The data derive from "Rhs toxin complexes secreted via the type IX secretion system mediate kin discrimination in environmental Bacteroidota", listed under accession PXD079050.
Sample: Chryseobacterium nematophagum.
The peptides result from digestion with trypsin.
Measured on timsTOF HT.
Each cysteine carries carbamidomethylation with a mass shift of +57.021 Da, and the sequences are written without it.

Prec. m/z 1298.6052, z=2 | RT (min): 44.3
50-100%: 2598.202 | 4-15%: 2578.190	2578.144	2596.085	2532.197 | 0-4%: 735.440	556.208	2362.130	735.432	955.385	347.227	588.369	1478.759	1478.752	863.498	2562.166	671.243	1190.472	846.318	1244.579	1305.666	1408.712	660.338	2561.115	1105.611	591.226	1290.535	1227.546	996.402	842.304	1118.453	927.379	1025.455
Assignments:
347.227 → y3+
588.369 → y5+
735.440 → y6+
863.498 → y7+
1105.611 → y10+
1478.759 → y14+
2362.130 → y22+
556.208 → b5+
671.243 → b6+
842.304 → b8+
955.385 → b9+
1118.453 → b10+
1290.535 → b12+
Proposed sequence: M(+15.99)STGYDGNIYATSNAGNQFLQISK [strong]
Elemental formula: C111H170N30O40S | Mass error: +1.8 ppm | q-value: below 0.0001 | Precursor neutral mass: 2595.196 Da | Stretches of unproven order: M1-S2, T3-Y5, G7-N8, A11-T12, S13-N14, A15-N17, L20-Q21, I22-K24